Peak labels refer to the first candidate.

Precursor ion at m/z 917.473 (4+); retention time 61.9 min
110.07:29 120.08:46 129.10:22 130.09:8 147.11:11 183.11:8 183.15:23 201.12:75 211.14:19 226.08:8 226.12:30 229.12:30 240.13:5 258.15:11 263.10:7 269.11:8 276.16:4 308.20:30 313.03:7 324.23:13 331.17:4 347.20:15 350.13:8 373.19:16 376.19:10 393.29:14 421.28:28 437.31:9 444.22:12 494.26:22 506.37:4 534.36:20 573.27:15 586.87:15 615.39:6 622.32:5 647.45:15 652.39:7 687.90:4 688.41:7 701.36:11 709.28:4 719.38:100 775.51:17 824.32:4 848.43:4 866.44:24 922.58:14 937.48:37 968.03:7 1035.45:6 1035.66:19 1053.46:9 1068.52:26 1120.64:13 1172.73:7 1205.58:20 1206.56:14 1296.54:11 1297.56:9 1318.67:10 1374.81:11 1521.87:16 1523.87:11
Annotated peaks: y1 = 147.11, y2 = 276.16, y3 = 347.20, y4 = 494.26, y5 = 622.32, y6 = 719.38, y7 = 866.44, y8 = 937.48, y9 = 1068.52, y10 = 1205.58, y11 = 1318.67, y19^2 = 1120.64, b2 = 229.12, b3 = 376.19, b6 = 709.28, b7 = 824.32, b9 = 1053.46, y1-H2O = 129.10, y1-NH3 = 130.09, y2-H2O = 258.15, y6-H2O = 701.36, y7-H2O = 848.43, b9-H2O = 1035.45, b12-H2O = 1296.54, a2 = 201.12, internal IP-CO = 183.15, internal IP = 211.14, internal PQ = 226.12, internal FD = 263.10, internal HM = 269.11, internal IPP = 308.20, internal PII = 324.23, internal FDS = 350.13, internal FPQ = 373.19, internal IPPI = 421.28, internal PIIL = 437.31, internal AFPQ = 444.22, internal PPIIL = 534.36, internal PQFAE = 573.27, internal PPIILL = 647.45, Imm-H = 110.07, Imm-F = 120.08
Assignment: DLFDSMDKTSSSIPPIILLQFLHMAFPQFAEK
Match probability: 99%
Lower-ranked matches: none found
Calculated mass: 3665.8514 Da
Matched intensity: 79%
Cleavages seen: 17 of 31
Organism: Homo sapiens
Order taken from the database: D1-L2, D4-M6, K8-T9, S10-I13, P14-F21

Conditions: Sampled organism(s): Homo sapiens. The proteins were cleaved with trypsin. The fragmentation method was HCD.